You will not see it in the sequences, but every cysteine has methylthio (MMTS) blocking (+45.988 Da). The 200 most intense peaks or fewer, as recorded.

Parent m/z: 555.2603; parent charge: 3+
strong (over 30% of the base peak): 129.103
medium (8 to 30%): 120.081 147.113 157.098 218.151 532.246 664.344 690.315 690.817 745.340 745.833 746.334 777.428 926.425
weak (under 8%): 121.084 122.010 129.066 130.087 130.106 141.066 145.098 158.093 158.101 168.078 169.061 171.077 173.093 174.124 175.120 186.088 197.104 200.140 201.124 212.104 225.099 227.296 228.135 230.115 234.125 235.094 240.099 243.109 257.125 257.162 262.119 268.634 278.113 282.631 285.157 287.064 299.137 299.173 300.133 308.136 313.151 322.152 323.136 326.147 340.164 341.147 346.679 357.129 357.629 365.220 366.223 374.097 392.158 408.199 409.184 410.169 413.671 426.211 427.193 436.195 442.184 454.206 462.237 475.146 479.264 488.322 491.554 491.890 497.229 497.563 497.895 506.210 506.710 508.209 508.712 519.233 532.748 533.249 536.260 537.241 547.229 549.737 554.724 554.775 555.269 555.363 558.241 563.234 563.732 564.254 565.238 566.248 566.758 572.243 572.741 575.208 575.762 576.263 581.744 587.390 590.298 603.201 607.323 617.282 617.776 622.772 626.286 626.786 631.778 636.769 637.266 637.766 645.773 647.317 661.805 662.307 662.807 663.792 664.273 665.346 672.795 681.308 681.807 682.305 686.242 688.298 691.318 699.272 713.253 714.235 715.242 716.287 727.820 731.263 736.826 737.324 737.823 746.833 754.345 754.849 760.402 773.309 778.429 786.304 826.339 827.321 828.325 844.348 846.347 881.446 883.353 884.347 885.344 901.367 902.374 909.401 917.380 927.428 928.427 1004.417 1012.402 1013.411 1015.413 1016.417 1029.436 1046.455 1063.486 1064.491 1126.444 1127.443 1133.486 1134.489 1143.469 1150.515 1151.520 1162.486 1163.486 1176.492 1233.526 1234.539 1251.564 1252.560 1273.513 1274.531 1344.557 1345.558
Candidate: GVQGATSHCLGQNFAK - 0.99
Modifications: only the fixed ones | Formula: C69H110N22O22S2 | Calculated monoisotopic mass: 1662.7606 Da | Error: -0.9 ppm | Matched intensity: 69% | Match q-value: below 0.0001 | Order not fixed by the main ion series: G1-V2
Matched peaks:
* 129.103 = a2
* 926.425 = y8
* 745.833 = y14-NH3^2
* 157.098 = b2
* 690.315 = y13^2
* 664.344 = y6
* 120.081 = immonium F
* 746.334 = y14-NH3^2 iso1
* 147.113 = y1
* 777.428 = y7
* 218.151 = y2
* 690.817 = y13^2 iso1
* 532.246 = y9^2
* 745.340 = y14-H2O^2
* 927.428 = y8 iso1
* 626.286 = y11^2
* 575.762 = y10^2
* 130.087 = y1-NH3
* 1063.486 = y9
* 365.220 = y3
* 130.106 = a2 iso1
* 479.264 = y4
* 186.088 = internal QG
* 1150.515 = y10
* 661.805 = y12^2
* 778.429 = y7 iso1
* 532.748 = y9^2 iso1
* 225.099 = internal SH
* 754.345 = y14^2
* 746.833 = y14-NH3^2 iso2
* 576.263 = y10^2 iso1
* 285.157 = b3
* 200.140 = y2-H2O
* 626.786 = y11^2 iso1
* 662.307 = y12^2 iso1
* 665.346 = y6 iso1
* 691.318 = y13^2 iso2
* 1064.491 = y9 iso1
* 129.066 = internal GA
* 681.308 = y13-H2O^2
* 681.807 = y13-H2O^2 iso1
* 1151.520 = y10 iso1
* 754.849 = y14^2 iso1
* 212.104 = internal GAT-H2O
* 234.125 = internal NF-CO
* 374.097 = internal SHC
* 607.323 = y5
* 928.427 = y8 iso2
* 257.125 = internal QGA
* 1251.564 = y11
* 228.135 = internal VQ
* 590.298 = y5-NH3
* 230.115 = internal GAT
* 145.098 = internal AT-CO
* 909.401 = y8-NH3
* 300.133 = internal GQN
* 121.084 = immonium F iso1
* 262.119 = internal NF
* 326.147 = internal TSH
* 533.249 = y9^2 iso2
* 647.317 = y6-NH3
* 662.807 = y12^2 iso2
* 158.101 = b2 iso1
* 287.064 = internal HC
* 197.104 = internal SH-CO
* 462.237 = y4-NH3
* 760.402 = y7-NH3
* 1252.560 = y11 iso1
* 308.136 = internal TSH-H2O
* 617.776 = y11-NH3^2
* 158.093 = internal QG-CO
* 299.173 = internal LGQ
* 173.093 = internal AT
* 475.146 = internal TSHC
* 566.758 = y10-H2O^2
* 1046.455 = y9-NH3
* 257.162 = a3
* 682.305 = y13-H2O^2 iso2
* 366.223 = y3 iso1
* 617.282 = y11-H2O^2
* 201.124 = y2-NH3
* 1134.489 = y10-NH3 iso1
* 243.109 = internal QN
* 1133.486 = y10-NH3

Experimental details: Biological source: Arabidopsis thaliana. Sample details: strain: Col-0; material: seedlings, 7-day-old; extract: streptavidin pull-down of biotinylated proteins, on-bead trypsin digest. Protease used: trypsin. For these measurements the instrument was Orbitrap Exploris 480 and fragmentation was done by HCD.